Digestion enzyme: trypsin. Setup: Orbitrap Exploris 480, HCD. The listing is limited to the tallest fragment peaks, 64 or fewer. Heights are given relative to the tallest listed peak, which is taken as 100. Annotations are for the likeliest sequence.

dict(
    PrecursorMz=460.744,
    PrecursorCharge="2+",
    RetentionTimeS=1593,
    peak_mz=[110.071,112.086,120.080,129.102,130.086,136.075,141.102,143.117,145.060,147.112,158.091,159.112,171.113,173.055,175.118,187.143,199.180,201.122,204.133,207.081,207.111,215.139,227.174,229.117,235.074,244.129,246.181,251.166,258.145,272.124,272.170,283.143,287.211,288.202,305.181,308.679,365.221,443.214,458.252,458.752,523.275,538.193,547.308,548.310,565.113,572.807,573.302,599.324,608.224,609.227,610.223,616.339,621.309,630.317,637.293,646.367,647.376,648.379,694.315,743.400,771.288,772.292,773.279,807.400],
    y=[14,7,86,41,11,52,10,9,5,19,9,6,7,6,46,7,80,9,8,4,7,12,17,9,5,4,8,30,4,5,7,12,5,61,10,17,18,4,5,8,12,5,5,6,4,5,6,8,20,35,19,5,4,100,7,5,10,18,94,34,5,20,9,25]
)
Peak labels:
112.09  immonium R-NH3
158.09  y1-NH3
175.12  y1
199.18  a2
227.17  b2
258.15  LGS internal
288.20  y2
630.32  y6-CH4SO
637.29  y5
694.32  y6
743.40  y7-CH4SO
807.40  y7
Putative IDs:
#1 ILGSM(ox)DIR, confident, 99%
Modified residues: oxidation on M5
Bond coverage: 5 of 7
Stretches of unproven order: S4-D6